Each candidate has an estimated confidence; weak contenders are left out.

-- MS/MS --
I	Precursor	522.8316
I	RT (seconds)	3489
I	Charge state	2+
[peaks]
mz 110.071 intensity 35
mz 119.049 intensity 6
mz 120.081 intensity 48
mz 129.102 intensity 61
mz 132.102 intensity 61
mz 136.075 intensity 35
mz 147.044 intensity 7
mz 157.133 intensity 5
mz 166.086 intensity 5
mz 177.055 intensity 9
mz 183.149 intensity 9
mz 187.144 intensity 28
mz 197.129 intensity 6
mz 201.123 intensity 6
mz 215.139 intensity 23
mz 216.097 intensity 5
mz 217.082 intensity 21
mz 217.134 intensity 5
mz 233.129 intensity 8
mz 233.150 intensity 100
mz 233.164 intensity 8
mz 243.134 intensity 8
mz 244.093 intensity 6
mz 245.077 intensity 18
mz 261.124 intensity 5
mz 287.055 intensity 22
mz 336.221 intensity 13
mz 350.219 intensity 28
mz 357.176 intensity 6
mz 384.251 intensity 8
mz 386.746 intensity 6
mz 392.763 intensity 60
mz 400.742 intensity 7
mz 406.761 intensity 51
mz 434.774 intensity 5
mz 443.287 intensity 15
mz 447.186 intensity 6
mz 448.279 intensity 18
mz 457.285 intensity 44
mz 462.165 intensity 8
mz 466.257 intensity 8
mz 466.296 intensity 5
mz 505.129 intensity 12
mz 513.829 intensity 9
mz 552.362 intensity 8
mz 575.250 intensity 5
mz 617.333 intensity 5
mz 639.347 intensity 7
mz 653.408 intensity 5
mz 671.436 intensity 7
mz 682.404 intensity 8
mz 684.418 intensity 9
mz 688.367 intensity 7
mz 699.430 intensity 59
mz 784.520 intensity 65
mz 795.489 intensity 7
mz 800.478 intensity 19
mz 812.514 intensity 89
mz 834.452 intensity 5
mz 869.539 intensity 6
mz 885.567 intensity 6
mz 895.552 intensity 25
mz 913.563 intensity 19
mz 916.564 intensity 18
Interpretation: KPRGLFITI [near certain]
Mods: none
Molecular formula: C50H85N13O11
Calculated monoisotopic mass: 1043.6492 Da
Share of listed intensity explained: 57%
Bonds covered: 5 of 8
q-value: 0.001
From protein: NADP-dependent malic enzyme (ME1, P48163)
Organism: Homo sapiens
Order not fixed by the main ion series: P2-L5
Ions assigned: y2 at 233.15, b7 at 812.51, a7 at 784.52, y1 at 132.10, b6 at 699.43, b7²⁺ at 406.76, imm(F) at 120.08, b8²⁺ at 457.29, b6²⁺ at 350.22, b8-H2O at 895.55, y2-H2O at 215.14, b8 at 913.56, b8-H2O²⁺ at 448.28, y8 at 916.56, parent-H2O²⁺ at 513.83, internal PRGLFI at 684.42, b6-NH3 at 682.40, b5 at 552.36, a6 at 671.44, b7-NH3 at 795.49, a8 at 885.57

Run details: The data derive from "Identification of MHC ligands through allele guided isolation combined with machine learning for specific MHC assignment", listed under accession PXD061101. Source organism: Homo sapiens. Sample details: strain: LP-1; material: cell line MHC class I immunopeptides; extract: 35% acetonitrile C18 elution. No protease was added before measurement. The fragmentation method was HCD, and the measurements were made on Q Exactive.